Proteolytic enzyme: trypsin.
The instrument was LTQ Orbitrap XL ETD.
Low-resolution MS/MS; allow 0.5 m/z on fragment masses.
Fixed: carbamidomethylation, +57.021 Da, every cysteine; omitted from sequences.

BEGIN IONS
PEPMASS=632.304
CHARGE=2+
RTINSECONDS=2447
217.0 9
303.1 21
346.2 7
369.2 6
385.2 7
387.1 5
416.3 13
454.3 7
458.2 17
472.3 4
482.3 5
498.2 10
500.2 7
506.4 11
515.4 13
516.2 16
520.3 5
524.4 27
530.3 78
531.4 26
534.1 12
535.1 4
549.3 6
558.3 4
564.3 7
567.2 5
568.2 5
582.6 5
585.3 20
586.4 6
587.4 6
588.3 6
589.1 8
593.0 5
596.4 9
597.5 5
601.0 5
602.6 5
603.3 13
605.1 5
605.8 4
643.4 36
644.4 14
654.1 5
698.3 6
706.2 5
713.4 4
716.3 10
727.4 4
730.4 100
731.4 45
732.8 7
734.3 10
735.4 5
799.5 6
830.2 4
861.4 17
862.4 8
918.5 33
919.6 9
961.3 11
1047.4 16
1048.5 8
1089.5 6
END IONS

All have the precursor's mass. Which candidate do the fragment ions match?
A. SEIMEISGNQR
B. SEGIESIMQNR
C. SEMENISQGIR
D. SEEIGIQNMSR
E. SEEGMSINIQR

SEEGMSINIQR, listed as E. b and y ions matched to peaks: 7 for A, 9 for B, 6 for C, 8 for D and 16 for E.

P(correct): 0.99
Peak assignments:
303.1	y2
416.3	y3
530.3	y4
643.4	y5
730.4	y6
861.4	y7
918.5	y8
1047.4	y9
524.4	y9++
217.0	b2
346.2	b3
534.1	b5
734.3	b7
961.3	b9
1089.5	b10
713.4	y6-NH3
515.4	y9-H2O++
385.2	b4-H2O
516.2	b5-H2O
603.3	b6-H2O
716.3	b7-H2O
830.2	b8-H2O
531.4	y4 isotope
535.1	b5 isotope
644.4	y5 isotope
731.4	y6 isotope
735.4	b7 isotope
862.4	y7 isotope
919.6	y8 isotope
1048.5	y9 isotope